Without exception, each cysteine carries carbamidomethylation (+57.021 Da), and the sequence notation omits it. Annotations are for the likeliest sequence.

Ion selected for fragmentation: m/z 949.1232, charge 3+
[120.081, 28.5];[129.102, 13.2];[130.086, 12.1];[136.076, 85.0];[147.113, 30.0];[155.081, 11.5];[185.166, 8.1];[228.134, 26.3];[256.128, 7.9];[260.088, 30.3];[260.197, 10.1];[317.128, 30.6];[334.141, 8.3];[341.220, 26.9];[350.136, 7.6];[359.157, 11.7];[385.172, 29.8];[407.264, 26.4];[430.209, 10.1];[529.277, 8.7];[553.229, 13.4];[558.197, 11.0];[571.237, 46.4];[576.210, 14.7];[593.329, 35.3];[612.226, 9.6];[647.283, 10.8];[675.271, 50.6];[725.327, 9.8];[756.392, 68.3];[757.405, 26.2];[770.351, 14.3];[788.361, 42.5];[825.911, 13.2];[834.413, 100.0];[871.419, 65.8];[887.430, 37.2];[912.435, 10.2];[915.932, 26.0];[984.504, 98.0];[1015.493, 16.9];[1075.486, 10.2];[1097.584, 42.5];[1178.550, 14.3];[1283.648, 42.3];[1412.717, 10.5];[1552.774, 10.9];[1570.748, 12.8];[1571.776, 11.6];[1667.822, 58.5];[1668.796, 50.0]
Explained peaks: immonium F 120.081; y1-H2O 129.102; y1-NH3 130.086; immonium Y 136.076; y1 147.113; internal-PG 155.081; internal-VQ 228.134; internal-PGT 256.128; b3 260.088; y2 260.197; internal-VCG 317.128; internal-GEF 334.141; internal-LVQ 341.220; internal-YGE 350.136; b4 359.157; internal-PGTE 385.172; y3 407.264; internal-CGVL 430.209; b6-H2O 558.197; internal-PGTEGE 571.237; b6 576.210; y5 593.329; a7 647.283; b7 675.271; y6 756.392; b8-H2O 770.351; b8 788.361; y15^2 834.413; y7 871.419; b9 887.430; y8 984.504; b10 1015.493; y9 1097.584; b11 1178.550; y11 1283.648; y14 1570.748; y15 1667.822
Best match: SGDVCGVLVQYPGTEGEILDYGEFIK
How sure: almost certain, 99%
Not ruled out: none close
Share of listed intensity explained: 84%
Cleavages seen: 18 of 25
From protein: Glycine cleavage system P protein (LOC101260070, A0A3Q7HQA3)
Location: 274-299
Observed mass: 2844.348 Da

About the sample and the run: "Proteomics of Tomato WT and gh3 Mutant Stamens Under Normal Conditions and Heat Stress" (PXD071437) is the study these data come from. Taxonomy: Solanum lycopersicum. Recorded for this sample: strain: Micro-Tom; material: stamens from 10 mm floral buds. Proteins were subjected to digestion with trypsin. Spectrometer: Q Exactive.